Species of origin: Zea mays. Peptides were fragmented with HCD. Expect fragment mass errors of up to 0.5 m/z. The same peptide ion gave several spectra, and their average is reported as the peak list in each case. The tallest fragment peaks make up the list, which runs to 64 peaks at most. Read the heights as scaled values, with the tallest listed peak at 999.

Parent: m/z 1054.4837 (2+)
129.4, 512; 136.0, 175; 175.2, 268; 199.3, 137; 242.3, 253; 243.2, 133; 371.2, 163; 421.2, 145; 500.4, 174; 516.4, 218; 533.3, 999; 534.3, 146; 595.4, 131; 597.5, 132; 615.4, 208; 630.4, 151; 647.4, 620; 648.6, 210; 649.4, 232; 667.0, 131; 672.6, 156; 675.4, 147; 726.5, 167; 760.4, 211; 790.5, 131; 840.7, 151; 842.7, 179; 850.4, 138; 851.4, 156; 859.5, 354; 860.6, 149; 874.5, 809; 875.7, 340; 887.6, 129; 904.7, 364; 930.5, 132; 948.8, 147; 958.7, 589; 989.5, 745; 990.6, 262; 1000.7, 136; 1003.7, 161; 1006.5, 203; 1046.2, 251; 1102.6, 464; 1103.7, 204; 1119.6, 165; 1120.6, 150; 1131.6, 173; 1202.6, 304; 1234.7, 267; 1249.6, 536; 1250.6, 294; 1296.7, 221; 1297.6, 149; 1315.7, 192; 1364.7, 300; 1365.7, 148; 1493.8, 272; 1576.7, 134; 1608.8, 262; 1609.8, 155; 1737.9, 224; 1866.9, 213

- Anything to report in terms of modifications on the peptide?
  Yes. Reportable: carbamidomethylation on C15.

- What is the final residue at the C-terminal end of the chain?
  Arginine, written R.

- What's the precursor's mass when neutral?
  The m/z less the proton mass (1.00728), all multiplied by 2, is 2106.953 Da.

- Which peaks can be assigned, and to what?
  175.2 (y1+) | 242.3 (b2+) | 371.2 (b3+) | 500.4 (b4+) | 516.4 (y4-NH3+) | 533.3 (y4+) | 534.3 (y4+ M+1) | 597.5 (b5-H2O+) | 615.4 (b5+) | 630.4 (y5-NH3+) | 647.4 (y5+) | 648.6 (y5+ M+1) | 726.5 (b6-H2O+) | 760.4 (y6+) | 859.5 (b7+) | 860.6 (b7+ M+1) | 874.5 (y7+) | 875.7 (y7+ M+1) | 958.7 (b16-H2O++) | 989.5 (y8+) | 1006.5 (b8+) | 1102.6 (y9+) | 1103.7 (y9+ M+1) | 1119.6 (b9+) | 1234.7 (b10+) | 1249.6 (y10+) | 1250.6 (y10+ M+1) | 1364.7 (y11+) | 1365.7 (y11+ M+1) | 1493.8 (y12+) | 1608.8 (y13+) | 1609.8 (y13+ M+1) | 1737.9 (y14+) | 1866.9 (y15+)

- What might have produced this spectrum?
  KLEEDEDFLDNLNPC[+57.0215]TR
Confidence in the match: 99%